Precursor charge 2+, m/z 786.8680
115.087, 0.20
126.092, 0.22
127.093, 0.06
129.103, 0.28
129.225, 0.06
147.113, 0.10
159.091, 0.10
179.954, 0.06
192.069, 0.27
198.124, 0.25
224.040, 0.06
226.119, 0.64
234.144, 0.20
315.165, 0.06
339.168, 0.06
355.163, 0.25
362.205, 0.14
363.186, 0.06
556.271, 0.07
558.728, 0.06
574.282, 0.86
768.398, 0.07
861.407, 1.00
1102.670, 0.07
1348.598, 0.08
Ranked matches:
#1 PQENGSVPTNWESK (prob. 0.90)
Precursor mass error: -0.1 ppm
Intensity explained: 55%
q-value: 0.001
Taxon: Bacillus subtilis
Residues whose order the peaks leave open: P1-Q2, N4-V7, P8-W11
Fragment assignments: 129.103 y(1)-H2O+, 147.113 y(1)+, 159.091 Imm-W, 198.124 a(2)+, 226.119 b(2)+, 234.144 y(2)+, 355.163 b(3)+, 363.186 y(3)+, 861.407 y(7)+

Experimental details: Sample species: Bacillus subtilis subsp. subtilis str. 168. Recorded for this sample: strain: 168. The proteins were cleaved with trypsin. Which instrument? Q Exactive.